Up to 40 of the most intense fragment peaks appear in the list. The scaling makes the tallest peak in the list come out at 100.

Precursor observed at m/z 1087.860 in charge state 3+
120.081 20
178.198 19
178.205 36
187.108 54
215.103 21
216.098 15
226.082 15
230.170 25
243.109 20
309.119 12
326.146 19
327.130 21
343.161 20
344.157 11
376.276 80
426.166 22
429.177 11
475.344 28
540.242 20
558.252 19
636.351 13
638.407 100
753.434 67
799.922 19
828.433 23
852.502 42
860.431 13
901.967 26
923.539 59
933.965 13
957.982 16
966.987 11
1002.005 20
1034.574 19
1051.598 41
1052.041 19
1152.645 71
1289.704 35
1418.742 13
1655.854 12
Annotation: 638.407 y3, 376.276 y1, 1152.645 y8, 753.434 y4, 923.539 y6, 187.108 a2, 852.502 y5, 1051.598 y7, 1289.704 y9, 475.344 y2, 901.967 y14-CH4SO^2, 230.170 intact tag, 828.433 y13-CH4SO^2, 426.166 int(FYD), 215.103 b2, 120.081 imm F, 540.242 b5-H2O, 243.109 int(QN), 343.161 b3, 326.146 int(QNT-H2O), 1034.574 y7-NH3, 558.252 b5, 216.098 int(NT), 636.351 y9-H2O^2, 860.431 y13^2, 1418.742 y10, 933.965 y14^2, 1655.854 y13-CH4SO, 344.157 int(QNT)
Proposed sequence: DVQNTFYDIVAEFGPM(+15.99)EHTQAVDYVK(+229.16) (prob. 95%)
Calculated monoisotopic mass: 3260.5539 Da
Share of listed intensity explained: 82%
Bond coverage: 15 of 25
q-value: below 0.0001
Protein's organism: Mus musculus
Observed mass: 3260.558 Da
Order taken from the database: D1-V2, N4-T5, F6-E12, G14-M16

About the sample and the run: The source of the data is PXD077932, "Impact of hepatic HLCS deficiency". The material is from Mus musculus. Digested with trypsin. The peptide ions were fragmented by HCD; the mass spectrometer was Orbitrap Fusion Lumos.